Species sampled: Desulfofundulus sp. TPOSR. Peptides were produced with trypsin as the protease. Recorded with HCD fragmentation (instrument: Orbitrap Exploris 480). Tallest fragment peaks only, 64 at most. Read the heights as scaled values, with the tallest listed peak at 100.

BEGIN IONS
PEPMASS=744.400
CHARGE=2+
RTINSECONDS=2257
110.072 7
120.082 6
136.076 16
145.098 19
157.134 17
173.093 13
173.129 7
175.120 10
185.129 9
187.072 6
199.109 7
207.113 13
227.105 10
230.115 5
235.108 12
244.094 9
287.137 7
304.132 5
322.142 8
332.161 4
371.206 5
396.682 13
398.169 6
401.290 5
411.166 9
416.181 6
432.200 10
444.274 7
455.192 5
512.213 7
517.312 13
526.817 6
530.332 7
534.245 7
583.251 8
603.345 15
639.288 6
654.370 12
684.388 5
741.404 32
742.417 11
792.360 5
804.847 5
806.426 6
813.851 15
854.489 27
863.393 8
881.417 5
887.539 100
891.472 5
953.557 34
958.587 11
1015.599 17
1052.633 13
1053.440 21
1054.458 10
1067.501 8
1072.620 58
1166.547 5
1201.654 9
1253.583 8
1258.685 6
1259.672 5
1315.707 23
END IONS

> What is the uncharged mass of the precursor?
Using (m/z − 1.00728) × 2, the mass is 1486.785 Da.

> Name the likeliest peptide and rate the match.
1. TAGGEGGAPFIELIR: 99%

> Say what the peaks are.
[(175.120, "y1"), (401.290, "y3"), (530.332, "y4"), (887.539, "y7"), (444.274, "y7²⁺"), (1015.599, "y9"), (1072.620, "y10"), (1201.654, "y11"), (1258.685, "y12"), (1315.707, "y13"), (173.093, "b2"), (230.115, "b3"), (287.137, "b4"), (416.181, "b5"), (398.169, "b5-H2O"), (455.192, "b6-H2O"), (512.213, "b7-H2O"), (583.251, "b8-H2O"), (145.098, "a2"), (187.072, "GE internal"), (244.094, "GGE internal"), (120.082, "imm(F)")]

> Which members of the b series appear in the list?
b2, b3, b4 and b5.

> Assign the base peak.
The ion y7 gives the peak at m/z 887.539; it corresponds to the last 7 residues (PFIELIR), charge 1+.

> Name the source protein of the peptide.
DUF7744 domain-containing protein (SAMN02745219_00714, A0A1M6CPV5, Desulfofundulus thermosubterraneus), residues 731 to 745.

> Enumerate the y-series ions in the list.
y1, y3, y4, y7, y9, y10, y11, y12 and y13.